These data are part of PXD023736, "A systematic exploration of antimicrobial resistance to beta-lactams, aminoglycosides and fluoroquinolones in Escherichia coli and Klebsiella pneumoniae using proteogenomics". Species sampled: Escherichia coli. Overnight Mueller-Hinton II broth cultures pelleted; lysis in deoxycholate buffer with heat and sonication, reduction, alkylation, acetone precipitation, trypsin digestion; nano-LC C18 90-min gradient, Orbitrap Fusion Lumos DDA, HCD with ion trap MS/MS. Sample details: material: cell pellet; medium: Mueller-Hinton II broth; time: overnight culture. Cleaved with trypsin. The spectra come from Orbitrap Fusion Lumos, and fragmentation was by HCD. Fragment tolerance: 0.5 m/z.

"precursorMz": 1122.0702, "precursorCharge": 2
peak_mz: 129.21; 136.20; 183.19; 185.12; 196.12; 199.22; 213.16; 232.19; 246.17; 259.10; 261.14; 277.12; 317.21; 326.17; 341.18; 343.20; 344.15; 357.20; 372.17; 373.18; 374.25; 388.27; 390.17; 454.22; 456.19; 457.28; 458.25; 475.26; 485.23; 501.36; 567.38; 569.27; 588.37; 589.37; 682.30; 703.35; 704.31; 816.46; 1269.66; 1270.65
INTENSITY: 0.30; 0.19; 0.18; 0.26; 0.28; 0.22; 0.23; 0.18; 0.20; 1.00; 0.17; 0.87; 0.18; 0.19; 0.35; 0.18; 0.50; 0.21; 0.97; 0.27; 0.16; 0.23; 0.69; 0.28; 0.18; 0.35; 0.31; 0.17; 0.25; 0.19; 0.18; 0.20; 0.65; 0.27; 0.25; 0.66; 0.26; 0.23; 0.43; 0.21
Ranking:
#1 EM[Oxidation]LIADGIDPNELLN[Deamidated]SLAAVK, near certain, 98%
Modified residues: oxidation on M2 and deamidation on N15
Elemental formula: C97H163N23O35S
Error: -6.4 ppm
Bonds covered: 10 of 20
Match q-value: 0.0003
Source protein: DNA-binding protein H-NS (hns, P0ACG0)
Residues: 63-83
Measured neutral mass: 2242.126 Da
Order taken from the database: E1-M2, I4-D9, P10-L13, V20-K21
Annotated peaks: b2-H2O (259.10), b3-H2O (372.17), b2 (277.12), b3 (390.17), y7 (703.35), y6 (588.37), y12 (1269.66), b3-H2O 13C (373.18), y6 13C (589.37), y7 13C (704.31), b4-H2O (485.23), y4 (388.27), y8 (816.46), y12 13C (1270.65), y2 (246.17), y5 (501.36), y3 (317.21), a4 (475.26)